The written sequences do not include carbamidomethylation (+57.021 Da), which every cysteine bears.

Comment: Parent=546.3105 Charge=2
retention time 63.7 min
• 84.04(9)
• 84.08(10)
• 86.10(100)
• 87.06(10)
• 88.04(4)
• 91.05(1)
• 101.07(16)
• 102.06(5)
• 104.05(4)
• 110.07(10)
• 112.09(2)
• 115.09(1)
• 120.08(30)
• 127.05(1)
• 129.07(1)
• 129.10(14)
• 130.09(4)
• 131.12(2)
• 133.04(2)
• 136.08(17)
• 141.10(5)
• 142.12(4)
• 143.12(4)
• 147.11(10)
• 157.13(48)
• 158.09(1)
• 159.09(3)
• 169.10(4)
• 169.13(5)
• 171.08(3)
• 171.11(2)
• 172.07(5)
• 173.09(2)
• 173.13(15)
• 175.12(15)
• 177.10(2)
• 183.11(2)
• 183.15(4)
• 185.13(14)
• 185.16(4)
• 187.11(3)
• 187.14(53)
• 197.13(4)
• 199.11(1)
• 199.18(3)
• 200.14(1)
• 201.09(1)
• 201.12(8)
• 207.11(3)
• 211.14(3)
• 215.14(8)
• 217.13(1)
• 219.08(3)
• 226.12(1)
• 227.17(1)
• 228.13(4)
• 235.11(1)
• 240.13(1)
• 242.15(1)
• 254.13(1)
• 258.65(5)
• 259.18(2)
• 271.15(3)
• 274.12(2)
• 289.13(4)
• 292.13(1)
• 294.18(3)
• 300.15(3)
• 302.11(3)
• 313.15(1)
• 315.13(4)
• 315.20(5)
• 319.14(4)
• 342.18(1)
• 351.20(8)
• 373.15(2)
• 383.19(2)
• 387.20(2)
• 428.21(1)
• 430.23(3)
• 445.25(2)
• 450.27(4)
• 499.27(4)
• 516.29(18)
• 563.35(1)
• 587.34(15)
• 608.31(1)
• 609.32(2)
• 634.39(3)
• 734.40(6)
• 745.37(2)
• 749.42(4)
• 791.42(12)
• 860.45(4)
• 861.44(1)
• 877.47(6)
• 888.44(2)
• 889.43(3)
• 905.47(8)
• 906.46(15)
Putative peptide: TIQDALVGFK [very strong]
Precursor error: +3.8 ppm
Order taken from the database: T1-I2
Assigned peaks:
147.11 y1
294.18 y2
351.20 y3
450.27 y4
563.35 y5
634.39 y6
749.42 y7
877.47 y8
215.14 b2
129.10 y1-H2O
130.09 y1-NH3
860.45 y8-NH3
430.23 y8-H2O^2
197.13 b2-H2O
187.14 a2
315.20 a3
300.15 DAL internal
315.13 QDA internal
428.21 IQDA internal
84.04 imm(Q-NH3)
84.08 imm(K-NH3)
86.10 imm(L/I)
88.04 imm(D)
101.07 imm(Q)
120.08 imm(F)

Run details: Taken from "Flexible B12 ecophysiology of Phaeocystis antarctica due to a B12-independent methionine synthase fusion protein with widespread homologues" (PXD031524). Sample source (organism): Phaeocystis antarctica. Proteolysis was carried out with trypsin. The spectra were recorded on Q Exactive.